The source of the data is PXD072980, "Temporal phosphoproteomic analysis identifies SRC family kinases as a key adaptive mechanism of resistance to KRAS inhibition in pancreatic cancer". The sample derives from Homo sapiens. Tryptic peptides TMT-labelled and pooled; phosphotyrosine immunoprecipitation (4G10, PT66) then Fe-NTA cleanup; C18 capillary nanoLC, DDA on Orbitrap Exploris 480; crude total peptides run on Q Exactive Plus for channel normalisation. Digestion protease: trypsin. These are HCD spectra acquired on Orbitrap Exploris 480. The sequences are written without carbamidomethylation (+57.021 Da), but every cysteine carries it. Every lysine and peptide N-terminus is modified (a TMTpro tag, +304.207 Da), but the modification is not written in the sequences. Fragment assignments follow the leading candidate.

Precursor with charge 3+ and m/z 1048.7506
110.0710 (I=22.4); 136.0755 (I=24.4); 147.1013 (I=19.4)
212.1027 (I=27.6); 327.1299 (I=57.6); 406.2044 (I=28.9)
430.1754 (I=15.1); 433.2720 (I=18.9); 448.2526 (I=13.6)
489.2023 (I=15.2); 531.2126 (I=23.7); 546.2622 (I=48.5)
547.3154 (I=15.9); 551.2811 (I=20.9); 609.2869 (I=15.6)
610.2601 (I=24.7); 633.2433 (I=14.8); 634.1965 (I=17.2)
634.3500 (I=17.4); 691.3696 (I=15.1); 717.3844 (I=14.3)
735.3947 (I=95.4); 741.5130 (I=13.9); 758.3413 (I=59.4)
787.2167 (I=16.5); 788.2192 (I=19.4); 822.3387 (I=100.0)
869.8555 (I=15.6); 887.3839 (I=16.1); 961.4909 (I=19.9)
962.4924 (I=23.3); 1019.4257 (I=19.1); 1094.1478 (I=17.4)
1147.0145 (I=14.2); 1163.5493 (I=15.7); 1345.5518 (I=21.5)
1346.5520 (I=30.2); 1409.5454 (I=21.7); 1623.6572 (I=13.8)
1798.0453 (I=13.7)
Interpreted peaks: 136.0755 is Y immonium | 327.1299 is internal-PND | 406.2044 is y4 | 433.2720 is b1 | 546.2622 is y6-CH4SO | 547.3154 is b2 | 610.2601 is y6 | 634.3500 is b3 | 717.3844 is b4-H2O | 735.3947 is b4 | 758.3413 is y8-CH4SO | 787.2167 is internal-PESDY[Phospho]D | 822.3387 is y8 | 887.3839 is y9-CH4SO | 961.4909 is b6 | 962.4924 is b6 13C | 1163.5493 is b8
Match: QNSTPESDY[Phospho]DNTPNDMEPDGM[Oxidation]GSSR [moderate, 80%] / QNSTPESDYDNT[Phospho]PNDMEPDGM[Oxidation]GSSR [very low, 5%]
The fragments leave the site open.
Protein match: ARF GTPase-activating protein GIT2 (GIT2, Q14161); Organism: Homo sapiens